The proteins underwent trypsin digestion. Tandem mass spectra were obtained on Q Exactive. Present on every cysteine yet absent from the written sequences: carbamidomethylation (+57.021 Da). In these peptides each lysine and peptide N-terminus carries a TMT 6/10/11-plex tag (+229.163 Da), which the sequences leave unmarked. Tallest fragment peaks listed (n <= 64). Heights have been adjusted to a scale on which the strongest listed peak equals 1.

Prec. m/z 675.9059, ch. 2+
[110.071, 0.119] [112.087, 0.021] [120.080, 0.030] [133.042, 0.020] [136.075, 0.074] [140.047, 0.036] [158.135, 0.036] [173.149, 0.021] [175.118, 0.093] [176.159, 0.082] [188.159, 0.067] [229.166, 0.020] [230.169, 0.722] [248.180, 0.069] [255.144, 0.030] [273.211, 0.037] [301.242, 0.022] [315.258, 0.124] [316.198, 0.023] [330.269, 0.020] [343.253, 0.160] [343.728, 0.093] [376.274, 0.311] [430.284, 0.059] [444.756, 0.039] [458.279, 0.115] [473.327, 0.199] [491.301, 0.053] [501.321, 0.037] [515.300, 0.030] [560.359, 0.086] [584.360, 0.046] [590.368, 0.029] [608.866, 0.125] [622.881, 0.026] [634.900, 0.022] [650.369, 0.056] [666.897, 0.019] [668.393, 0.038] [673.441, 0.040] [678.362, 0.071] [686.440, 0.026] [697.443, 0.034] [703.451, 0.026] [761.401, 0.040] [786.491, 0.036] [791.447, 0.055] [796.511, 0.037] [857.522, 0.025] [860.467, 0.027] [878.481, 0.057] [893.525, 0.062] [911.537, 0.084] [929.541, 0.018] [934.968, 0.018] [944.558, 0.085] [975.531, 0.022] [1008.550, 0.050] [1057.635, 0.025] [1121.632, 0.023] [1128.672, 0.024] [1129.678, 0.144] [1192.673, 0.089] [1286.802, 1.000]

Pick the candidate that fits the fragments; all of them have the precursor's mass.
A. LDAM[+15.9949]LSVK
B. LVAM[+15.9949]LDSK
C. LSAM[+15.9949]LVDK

Option C.

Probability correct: 99%
Matched peaks: {"376.274": "y1", "491.301": "y2", "590.368": "y3", "703.451": "y4", "1008.550": "y7", "343.253": "b1", "430.284": "b2", "501.321": "b3", "975.531": "b7", "786.491": "y5-CH4SO", "857.522": "y6-CH4SO", "944.558": "y7-CH4SO", "584.360": "b4-CH4SO", "697.443": "b5-CH4SO", "796.511": "b6-CH4SO", "911.537": "b7-CH4SO", "315.258": "a1", "473.327": "a3", "666.897": "p-H2O++", "230.169": "cleaved tag"}